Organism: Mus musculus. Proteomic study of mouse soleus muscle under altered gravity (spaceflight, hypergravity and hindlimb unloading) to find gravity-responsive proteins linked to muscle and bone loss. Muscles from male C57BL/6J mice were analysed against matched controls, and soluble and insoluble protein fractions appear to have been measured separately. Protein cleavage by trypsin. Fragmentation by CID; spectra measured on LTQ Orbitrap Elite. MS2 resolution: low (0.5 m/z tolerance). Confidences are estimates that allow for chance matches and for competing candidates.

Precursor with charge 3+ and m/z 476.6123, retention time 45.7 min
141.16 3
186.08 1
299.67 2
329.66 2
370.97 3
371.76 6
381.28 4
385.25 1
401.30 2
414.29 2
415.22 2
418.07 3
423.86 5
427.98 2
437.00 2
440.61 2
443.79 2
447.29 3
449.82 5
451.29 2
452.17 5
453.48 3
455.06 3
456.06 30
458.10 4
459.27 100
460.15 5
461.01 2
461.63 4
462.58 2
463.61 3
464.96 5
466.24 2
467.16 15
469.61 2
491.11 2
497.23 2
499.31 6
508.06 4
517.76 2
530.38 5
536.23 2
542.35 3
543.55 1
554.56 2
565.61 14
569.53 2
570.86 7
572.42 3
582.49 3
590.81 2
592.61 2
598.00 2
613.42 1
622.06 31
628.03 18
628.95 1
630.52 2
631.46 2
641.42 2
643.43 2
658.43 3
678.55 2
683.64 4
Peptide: K[Carbamidomethyl]LDQVEKELLR (leaning, 70%); alternatively [Carbamidomethyl]-KLDQVEKELLR (doubtful, 20%)
Source protein: ATP synthase peripheral stalk subunit OSCP, mitochondrial (Atp5po, Q9DB20)
Peak annotations (first sequence):
414.29: b3
449.82: b7 2+
530.38: y4
542.35: b4
565.61: y9 2+
570.86: b9 2+
622.06: y10 2+
658.43: y5